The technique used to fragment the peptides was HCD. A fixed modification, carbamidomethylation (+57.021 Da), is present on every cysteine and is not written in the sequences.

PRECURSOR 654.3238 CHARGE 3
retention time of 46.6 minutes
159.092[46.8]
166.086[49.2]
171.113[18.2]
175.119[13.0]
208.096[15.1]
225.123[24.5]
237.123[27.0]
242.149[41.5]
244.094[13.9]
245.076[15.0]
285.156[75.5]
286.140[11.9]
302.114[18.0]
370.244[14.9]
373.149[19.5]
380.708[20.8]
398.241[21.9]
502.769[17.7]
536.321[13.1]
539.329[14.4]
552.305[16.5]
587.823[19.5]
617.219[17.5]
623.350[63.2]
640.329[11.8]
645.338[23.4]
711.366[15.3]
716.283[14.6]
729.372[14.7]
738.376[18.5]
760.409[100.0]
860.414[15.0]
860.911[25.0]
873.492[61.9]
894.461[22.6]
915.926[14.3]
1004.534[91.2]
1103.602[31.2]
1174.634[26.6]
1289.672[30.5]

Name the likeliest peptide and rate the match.
LQDEWDAVMLHSFTLR
Probability correct: 99%

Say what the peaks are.
* 175.119 = y1
* 536.321 = y4
* 623.350 = y5
* 760.409 = y6
* 380.708 = y6^2
* 873.492 = y7
* 1004.534 = y8
* 502.769 = y8^2
* 1103.602 = y9
* 552.305 = y9^2
* 1174.634 = y10
* 587.823 = y10^2
* 1289.672 = y11
* 645.338 = y11^2
* 738.376 = y12^2
* 860.414 = y14^2
* 242.149 = b2
* 729.372 = y12-H2O^2
* 915.926 = y15-NH3^2
* 225.123 = b2-NH3
* 171.113 = internal AV
* 244.094 = internal QD
* 245.076 = internal DE
* 286.140 = internal DAV
* 302.114 = internal WD
* 373.149 = internal WDA
* 159.092 = imm W
* 860.911 = y14^2+i